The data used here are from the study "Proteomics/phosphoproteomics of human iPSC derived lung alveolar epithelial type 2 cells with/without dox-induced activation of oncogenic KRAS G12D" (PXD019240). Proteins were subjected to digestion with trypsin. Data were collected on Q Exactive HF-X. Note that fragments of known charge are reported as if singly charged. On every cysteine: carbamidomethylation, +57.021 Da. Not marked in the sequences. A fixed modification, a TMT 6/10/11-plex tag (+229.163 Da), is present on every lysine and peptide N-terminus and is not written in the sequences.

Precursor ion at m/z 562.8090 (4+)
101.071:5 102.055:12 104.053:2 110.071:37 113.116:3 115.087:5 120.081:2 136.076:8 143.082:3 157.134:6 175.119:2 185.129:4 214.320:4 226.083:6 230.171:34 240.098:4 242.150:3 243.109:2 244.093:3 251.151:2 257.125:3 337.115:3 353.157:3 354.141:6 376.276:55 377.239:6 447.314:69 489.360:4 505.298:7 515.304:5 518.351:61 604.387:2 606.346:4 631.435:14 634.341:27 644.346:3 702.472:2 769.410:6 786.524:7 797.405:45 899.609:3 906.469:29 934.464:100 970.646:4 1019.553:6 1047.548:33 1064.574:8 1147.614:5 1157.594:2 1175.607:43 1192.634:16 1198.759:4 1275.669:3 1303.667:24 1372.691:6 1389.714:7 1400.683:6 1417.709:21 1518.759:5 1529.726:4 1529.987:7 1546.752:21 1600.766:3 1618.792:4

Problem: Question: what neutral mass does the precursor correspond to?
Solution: 2247.207 Da, i.e. (m/z − 1.00728) × 4.

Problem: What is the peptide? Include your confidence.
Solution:
* FQEYHIQQNEALAAK: confident, 99%

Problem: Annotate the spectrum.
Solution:
m/z 101.07: Imm-Q
m/z 102.06: Imm-E
m/z 110.07: Imm-H
m/z 115.09: int AA-28
m/z 120.08: Imm-F
m/z 136.08: Imm-Y
m/z 143.08: int AA
m/z 157.13: int AL-28
m/z 185.13: int AL
m/z 226.08: int NE-18
m/z 230.17: whole tag
m/z 242.15: int IQ
m/z 243.11: int QN
m/z 244.09: int NE
m/z 251.15: int HI
m/z 257.13: int QQ
m/z 376.28: y_1
m/z 377.24: b_1
m/z 447.31: y_2
m/z 505.30: b_2
m/z 518.35: y_3
m/z 606.35: a_3
m/z 631.44: y_4
m/z 634.34: b_3
m/z 702.47: y_5
m/z 769.41: a_4
m/z 797.41: b_4
m/z 906.47: a_5
m/z 934.46: b_5
m/z 1019.55: a_6
m/z 1047.55: b_6
m/z 1147.61: a_7
m/z 1157.59: b_7-18
m/z 1175.61: b_7
m/z 1275.67: a_8
m/z 1303.67: b_8
m/z 1389.71: a_9
m/z 1400.68: b_9-17
m/z 1417.71: b_9
m/z 1518.76: a_10
m/z 1529.73: b_10-17
m/z 1546.75: b_10
m/z 1600.77: b_11-17